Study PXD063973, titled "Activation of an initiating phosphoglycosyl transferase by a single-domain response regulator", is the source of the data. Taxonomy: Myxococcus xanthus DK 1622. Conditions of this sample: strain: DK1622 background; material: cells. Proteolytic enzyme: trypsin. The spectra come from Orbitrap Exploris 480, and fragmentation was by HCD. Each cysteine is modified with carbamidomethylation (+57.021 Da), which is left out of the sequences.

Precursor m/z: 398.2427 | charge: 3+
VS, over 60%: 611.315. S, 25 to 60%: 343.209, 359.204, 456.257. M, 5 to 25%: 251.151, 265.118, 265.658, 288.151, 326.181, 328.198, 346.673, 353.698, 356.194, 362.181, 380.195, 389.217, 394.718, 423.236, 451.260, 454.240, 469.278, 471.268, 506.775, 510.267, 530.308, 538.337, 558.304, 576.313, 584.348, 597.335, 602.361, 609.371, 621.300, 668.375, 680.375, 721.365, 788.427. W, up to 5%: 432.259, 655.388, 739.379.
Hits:
1. KGAAPLAIQPAR, 90%
Modifications: none | Chemical formula: C53H93N17O14 | Precursor mass error: -2.1 ppm | Explained intensity: 19% | Backbone bonds with an ion: 5 of 11 | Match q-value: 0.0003 | Organism: Myxococcus xanthus | Measured neutral mass: 1191.706 Da | Residues the ladder does not order: K1-A4, P5-L6, P10-R12
Identified fragments: y(3)-NH3 = 326.18 | b(4) = 328.20 | y(3) = 343.21 | y(4)-NH3 = 454.24 | y(4) = 471.27 | b(6) = 538.34 | y(5) = 584.35 | b(7) = 609.37 | y(6) = 655.39